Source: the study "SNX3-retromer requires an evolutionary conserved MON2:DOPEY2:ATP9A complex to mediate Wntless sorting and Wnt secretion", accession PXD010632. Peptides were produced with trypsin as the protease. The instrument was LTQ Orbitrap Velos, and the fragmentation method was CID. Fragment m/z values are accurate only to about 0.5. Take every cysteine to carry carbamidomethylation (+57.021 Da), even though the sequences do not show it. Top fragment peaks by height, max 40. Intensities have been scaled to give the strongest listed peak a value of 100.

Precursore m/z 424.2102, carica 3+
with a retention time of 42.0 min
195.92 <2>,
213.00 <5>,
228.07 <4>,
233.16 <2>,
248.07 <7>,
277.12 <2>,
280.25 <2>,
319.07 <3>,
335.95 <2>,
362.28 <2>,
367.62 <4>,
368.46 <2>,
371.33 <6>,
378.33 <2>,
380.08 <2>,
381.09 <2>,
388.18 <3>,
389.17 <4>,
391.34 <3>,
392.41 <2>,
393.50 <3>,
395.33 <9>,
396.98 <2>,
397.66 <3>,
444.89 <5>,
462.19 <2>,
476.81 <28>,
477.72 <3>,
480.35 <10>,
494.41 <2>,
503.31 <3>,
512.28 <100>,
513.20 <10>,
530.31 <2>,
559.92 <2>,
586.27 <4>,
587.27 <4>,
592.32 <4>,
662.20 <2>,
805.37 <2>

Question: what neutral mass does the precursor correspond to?
1269.609 Da, obtained as 3 × (m/z − 1.00728).

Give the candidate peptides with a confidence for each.
SCAFAM[+15.9949]GHLVR[+6.0201]
Confidence in the match: 99%

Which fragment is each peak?
280.25: y2
530.31: y4
367.62: y6²⁺
476.81: y8²⁺
592.32: y10²⁺
395.33: y10³⁺
248.07: b2
319.07: b3
371.33: b7²⁺
512.28: y9²⁺ or y4-H2O

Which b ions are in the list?
b2, b3 and b7.

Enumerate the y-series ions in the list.
y2, y4, y6, y8 and y10.

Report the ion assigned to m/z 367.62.
m/z 367.62 is labelled y6²⁺, which refers to the last 6 residues (MGHLVR), charge 2+.